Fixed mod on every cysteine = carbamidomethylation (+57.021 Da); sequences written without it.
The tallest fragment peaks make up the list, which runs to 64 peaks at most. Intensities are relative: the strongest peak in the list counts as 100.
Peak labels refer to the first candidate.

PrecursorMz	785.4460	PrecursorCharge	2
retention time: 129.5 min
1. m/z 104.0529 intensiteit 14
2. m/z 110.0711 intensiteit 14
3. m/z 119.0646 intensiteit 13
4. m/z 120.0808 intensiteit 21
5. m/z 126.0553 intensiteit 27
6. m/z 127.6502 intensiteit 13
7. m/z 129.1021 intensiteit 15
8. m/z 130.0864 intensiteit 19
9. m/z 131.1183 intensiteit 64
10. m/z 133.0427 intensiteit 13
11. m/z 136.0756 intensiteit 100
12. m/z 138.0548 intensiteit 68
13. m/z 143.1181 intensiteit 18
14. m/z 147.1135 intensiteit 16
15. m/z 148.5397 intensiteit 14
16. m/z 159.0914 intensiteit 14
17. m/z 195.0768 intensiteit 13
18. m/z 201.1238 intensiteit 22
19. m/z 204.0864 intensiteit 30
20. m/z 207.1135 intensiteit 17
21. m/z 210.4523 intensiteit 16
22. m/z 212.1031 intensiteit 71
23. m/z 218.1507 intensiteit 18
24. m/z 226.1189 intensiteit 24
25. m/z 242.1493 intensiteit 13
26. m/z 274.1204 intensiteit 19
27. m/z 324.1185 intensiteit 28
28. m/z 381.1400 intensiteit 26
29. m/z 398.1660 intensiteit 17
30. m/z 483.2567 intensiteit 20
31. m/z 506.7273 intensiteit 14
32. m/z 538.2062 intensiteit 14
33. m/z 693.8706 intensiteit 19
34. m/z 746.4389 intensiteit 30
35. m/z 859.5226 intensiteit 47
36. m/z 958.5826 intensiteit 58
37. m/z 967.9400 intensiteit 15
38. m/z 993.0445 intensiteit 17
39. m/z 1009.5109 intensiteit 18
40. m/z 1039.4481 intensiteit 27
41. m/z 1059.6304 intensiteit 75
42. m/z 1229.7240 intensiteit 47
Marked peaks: 147.1135 -> y1, 218.1507 -> y2, 746.4389 -> y7, 859.5226 -> y8, 958.5826 -> y9, 1059.6304 -> y10, 1229.7240 -> y12, 212.1031 -> b2, 398.1660 -> b4, 129.1021 -> y1-H2O, 130.0864 -> y1-NH3, 201.1238 -> y2-NH3, 195.0768 -> b2-NH3, 324.1185 -> b3-NH3, 381.1400 -> b4-NH3
Possible identities: {"NPEGITVISQSLIAK": "near certain"}
PTMs: none
Elemental formula: C69H120N18O23
Monoisotopic mass: 1568.8774 Da
Mass error: +0.0 ppm
Share of listed intensity explained: 43%
Backbone bonds with an ion: 9 of 14
Protein match: Complement C3 (LOC714514, A0A5F7ZKP5)
Neutral mass: 1568.877 Da

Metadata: Sample organism: Macaca mulatta. Conditions of this sample: material: cerebrospinal fluid. The proteins were cleaved with trypsin. Instrument: Q Exactive; fragmentation: HCD.